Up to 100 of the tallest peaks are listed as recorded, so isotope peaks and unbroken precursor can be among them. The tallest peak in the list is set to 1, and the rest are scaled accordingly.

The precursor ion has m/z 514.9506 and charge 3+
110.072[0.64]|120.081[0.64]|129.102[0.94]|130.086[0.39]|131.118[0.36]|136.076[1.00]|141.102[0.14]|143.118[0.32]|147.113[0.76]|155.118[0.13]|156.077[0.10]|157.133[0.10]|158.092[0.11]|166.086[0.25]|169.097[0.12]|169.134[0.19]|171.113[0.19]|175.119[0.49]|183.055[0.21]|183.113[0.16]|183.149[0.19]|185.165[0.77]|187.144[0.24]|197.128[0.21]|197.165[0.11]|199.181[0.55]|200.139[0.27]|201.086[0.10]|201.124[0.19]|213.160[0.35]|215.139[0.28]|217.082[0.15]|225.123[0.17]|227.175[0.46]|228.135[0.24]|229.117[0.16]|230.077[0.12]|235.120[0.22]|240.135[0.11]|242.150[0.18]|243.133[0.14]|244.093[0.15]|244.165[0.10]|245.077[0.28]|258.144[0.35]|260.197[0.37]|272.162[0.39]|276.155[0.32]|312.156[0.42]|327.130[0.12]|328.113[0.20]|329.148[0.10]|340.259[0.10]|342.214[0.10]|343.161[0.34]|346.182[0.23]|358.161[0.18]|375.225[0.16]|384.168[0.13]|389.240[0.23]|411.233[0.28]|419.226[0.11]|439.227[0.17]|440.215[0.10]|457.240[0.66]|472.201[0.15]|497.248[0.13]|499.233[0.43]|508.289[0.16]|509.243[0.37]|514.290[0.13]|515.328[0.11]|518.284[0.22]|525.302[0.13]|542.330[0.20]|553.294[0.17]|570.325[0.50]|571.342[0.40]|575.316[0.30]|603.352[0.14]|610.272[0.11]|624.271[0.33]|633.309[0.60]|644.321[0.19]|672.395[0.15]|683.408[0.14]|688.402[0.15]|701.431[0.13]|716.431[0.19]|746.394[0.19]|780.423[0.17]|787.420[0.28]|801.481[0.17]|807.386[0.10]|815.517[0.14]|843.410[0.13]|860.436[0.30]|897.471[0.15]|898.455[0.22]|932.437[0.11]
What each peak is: y1+ +K = 147.113, y2+ +E = 276.155, y3+ +I = 389.240, y4+ +E = 518.284, y5+ +D = 633.309, y6+ +I = 746.394, y7+ +N = 860.436, b3+ +KVN = 342.214, b4+ +D = 457.240, b5+ +I = 570.325, b6+ +L = 683.408, y1-H2O+ = 129.102, y1-NH3+ = 130.086, y2-H2O+ = 258.144, y7-NH3+ = 843.410, b4-H2O+ = 439.227, b4-NH3+ = 440.215, b5-NH3+ = 553.294, b7-NH3+ = 780.423, a5+ = 542.330, int. VND = 329.148, int. NDI = 343.161, int. IDE = 358.161, int. NIDE = 472.201
Candidate peptides:
- KVNDILNIDEIEK: very strong, 99%
Monoisotopic mass: 1541.8301 Da

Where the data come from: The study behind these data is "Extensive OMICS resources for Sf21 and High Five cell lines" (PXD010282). The study covers Spodoptera frugiperda and Trichoplusia ni. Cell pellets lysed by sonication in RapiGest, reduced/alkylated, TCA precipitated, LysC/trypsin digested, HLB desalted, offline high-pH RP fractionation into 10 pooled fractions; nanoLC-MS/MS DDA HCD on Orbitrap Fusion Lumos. Enzyme used for proteolysis: trypsin. Fragments with a clear isotope pattern were recalculated as singly charged ions.